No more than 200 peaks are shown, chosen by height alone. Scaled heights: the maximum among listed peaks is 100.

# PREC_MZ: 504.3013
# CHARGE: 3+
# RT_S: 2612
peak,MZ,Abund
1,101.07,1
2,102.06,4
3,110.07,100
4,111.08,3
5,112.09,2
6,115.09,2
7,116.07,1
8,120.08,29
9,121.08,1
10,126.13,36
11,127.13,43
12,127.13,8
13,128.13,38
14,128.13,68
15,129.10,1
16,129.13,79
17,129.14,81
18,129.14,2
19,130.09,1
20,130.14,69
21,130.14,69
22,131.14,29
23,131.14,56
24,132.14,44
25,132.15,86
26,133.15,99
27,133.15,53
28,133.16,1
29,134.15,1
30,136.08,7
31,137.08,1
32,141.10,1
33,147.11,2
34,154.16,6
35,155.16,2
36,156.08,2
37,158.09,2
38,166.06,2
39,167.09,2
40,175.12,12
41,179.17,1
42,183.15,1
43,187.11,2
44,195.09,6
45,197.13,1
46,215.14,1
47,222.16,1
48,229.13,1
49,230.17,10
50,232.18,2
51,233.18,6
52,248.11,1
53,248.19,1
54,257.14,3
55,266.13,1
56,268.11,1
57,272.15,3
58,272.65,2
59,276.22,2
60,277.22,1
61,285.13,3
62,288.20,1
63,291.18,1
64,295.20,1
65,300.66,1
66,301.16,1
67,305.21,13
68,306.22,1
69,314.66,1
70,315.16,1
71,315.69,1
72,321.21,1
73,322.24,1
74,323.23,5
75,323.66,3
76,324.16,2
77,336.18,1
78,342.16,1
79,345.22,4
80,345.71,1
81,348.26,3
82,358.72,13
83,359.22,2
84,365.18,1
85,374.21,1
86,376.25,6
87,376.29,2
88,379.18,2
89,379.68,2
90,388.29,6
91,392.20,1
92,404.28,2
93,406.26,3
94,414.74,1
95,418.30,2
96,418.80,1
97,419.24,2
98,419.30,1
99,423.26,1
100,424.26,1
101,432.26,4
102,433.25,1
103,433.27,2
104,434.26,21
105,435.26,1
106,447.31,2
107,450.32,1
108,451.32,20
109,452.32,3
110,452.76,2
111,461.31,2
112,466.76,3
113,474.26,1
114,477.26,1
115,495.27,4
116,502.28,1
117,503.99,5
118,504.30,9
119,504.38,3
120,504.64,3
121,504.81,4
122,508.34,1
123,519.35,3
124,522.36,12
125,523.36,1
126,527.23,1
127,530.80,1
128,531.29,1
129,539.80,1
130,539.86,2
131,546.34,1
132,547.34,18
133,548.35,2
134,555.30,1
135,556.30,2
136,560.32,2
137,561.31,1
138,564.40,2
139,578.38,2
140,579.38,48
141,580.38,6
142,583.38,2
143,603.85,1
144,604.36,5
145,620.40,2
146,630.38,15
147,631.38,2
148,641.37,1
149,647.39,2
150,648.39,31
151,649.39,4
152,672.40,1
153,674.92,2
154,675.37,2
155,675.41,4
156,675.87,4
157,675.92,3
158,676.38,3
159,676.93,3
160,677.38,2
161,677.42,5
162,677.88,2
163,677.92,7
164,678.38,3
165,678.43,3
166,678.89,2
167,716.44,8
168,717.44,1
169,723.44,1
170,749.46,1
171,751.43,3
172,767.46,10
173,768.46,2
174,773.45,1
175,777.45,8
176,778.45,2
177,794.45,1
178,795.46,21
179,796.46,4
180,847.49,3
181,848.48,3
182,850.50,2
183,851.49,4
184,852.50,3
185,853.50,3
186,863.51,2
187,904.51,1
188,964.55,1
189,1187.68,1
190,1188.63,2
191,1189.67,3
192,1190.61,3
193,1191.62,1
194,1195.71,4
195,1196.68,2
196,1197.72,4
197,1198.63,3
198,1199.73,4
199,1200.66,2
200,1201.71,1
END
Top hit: [+304.2071]-EITFHGAK[+304.2071] (99%)
Mods: a TMTpro tag on the N-terminus and a TMTpro tag on K8
Molecular formula: C57[13C]14H113N13[15N]4O18
Calculated monoisotopic mass: 1509.8801 Da
Explained intensity: 81%
Cleavages seen: 7 of 7
Labelled peaks:
451.32,y1+
522.36,y2+
579.38,y3+
716.44,y4+
358.72,y4++
863.51,y5+
432.26,y5++
964.55,y6+
434.26,b1+
547.34,b2+
648.39,b3+
795.46,b4+
466.76,b5++
495.27,b6++
530.80,b7++
630.38,b3-H2O+
777.45,b4-H2O+
406.26,a1+
519.35,a2+
620.40,a3+
767.46,a4+
504.30,parent+++
167.09,internal HG-CO
195.09,internal HG
197.13,internal IT-H2O
215.14,internal IT
257.14,internal FH-CO
266.13,internal HGA
285.13,internal FH
342.16,internal FHG
102.06,imm E
110.07,imm H
120.08,imm F
305.21,cleaved tag
126.13,reporter ion
127.13,reporter ion
127.13,reporter ion
128.13,reporter ion
128.13,reporter ion
129.13,reporter ion
129.14,reporter ion
129.14,reporter ion
130.14,reporter ion
130.14,reporter ion
131.14,reporter ion
131.14,reporter ion
132.14,reporter ion
132.15,reporter ion
133.15,reporter ion
133.15,reporter ion
133.16,reporter ion
134.15,reporter ion
111.08,imm H isotope
121.08,imm F isotope
306.22,cleaved tag isotope
359.22,y4++ isotope
435.26,b1+ isotope
452.32,y1+ isotope
504.64,parent+++ isotope
523.36,y2+ isotope
548.35,b2+ isotope
580.38,y3+ isotope
631.38,b3-H2O+ isotope
649.39,b3+ isotope
717.44,y4+ isotope
768.46,a4+ isotope
778.45,b4-H2O+ isotope
796.46,b4+ isotope

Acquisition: Recorded for this sample: organism: Homo sapiens; influenza A virus; strain: A549; material: cells; fraction: F14. The proteins were cleaved with trypsin. Fragmented by HCD.